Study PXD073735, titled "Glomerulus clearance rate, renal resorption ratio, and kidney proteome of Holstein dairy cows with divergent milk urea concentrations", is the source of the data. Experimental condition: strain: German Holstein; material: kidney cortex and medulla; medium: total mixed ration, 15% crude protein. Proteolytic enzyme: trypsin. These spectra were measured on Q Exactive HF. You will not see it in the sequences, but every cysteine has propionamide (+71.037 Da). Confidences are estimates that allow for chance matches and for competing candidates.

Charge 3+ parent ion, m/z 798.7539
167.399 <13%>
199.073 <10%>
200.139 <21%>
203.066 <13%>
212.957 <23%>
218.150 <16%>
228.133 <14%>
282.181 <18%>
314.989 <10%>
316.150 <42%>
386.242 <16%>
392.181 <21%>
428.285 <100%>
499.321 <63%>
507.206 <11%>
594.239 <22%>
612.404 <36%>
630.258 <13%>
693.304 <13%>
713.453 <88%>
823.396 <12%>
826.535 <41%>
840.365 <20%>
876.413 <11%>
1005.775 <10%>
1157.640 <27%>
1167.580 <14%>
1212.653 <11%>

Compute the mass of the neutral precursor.
With 1.00728 as the proton mass, (m/z − 1.00728) × 3 = 2393.240 Da.

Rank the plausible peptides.
SDLYDVFVNLADSEITIAPLAK [0.99]

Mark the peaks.
- 200.14: y2-H2O
- 203.07: b2
- 218.15: y2
- 228.13: NL internal
- 282.18: IAP internal
- 316.15: b3
- 392.18: DLY internal
- 428.29: y4
- 499.32: y5
- 507.21: DLYD internal
- 594.24: b5
- 612.40: y6
- 693.30: b6
- 713.45: y7
- 826.54: y8
- 840.37: b7
- 1157.64: y11